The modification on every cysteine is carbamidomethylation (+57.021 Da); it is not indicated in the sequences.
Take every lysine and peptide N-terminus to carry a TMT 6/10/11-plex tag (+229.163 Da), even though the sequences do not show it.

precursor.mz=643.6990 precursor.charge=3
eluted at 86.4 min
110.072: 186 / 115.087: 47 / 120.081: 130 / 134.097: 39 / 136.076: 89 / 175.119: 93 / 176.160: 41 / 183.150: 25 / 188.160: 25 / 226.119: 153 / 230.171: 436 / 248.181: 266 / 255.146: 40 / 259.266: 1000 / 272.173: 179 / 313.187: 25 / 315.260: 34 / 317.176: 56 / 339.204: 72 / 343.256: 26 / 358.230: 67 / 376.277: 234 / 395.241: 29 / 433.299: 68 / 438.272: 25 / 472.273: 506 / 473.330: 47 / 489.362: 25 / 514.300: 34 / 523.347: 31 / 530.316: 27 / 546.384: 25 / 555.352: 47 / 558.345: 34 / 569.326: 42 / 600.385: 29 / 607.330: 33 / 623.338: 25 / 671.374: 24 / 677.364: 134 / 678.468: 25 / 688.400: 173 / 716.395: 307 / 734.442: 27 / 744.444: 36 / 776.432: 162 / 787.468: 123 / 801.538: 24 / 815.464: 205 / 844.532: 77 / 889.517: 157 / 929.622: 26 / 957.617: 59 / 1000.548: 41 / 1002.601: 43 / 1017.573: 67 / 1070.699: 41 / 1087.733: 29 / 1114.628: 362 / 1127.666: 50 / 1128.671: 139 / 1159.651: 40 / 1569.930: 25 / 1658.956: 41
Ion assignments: 175.119 -> y_1 +R; 272.173 -> y_2 +P; 514.300 -> y_4 +IE; 677.364 -> y_5 +Y; 776.432 -> y_6 +V; 889.517 -> y_7 +L; 1017.573 -> y_8 +Q; 1114.628 -> y_9 +P; 358.230 -> b_1 +Q; 472.273 -> b_2 +N; 569.326 -> b_3 +P; 716.395 -> b_4 +F; 815.464 -> b_5 +V; 255.146 -> y_2-17; 1000.548 -> y_8-17; 688.400 -> a_4; 787.468 -> a_5; 339.204 -> PQL internal; 438.272 -> VPQL internal; 120.081 -> immonium F; 136.076 -> immonium Y; 230.171 -> tag ion
Call: QNPFVPQLVYIEPR, 0.99
Mods: only the fixed ones
Bond coverage: 12 of 13
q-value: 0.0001
Species: Bacillus subtilis
Residues whose order the peaks leave open: I11-E12

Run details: This one is from Bacillus subtilis PY79. The digest was prepared with trypsin. Spectrometer: Orbitrap Fusion.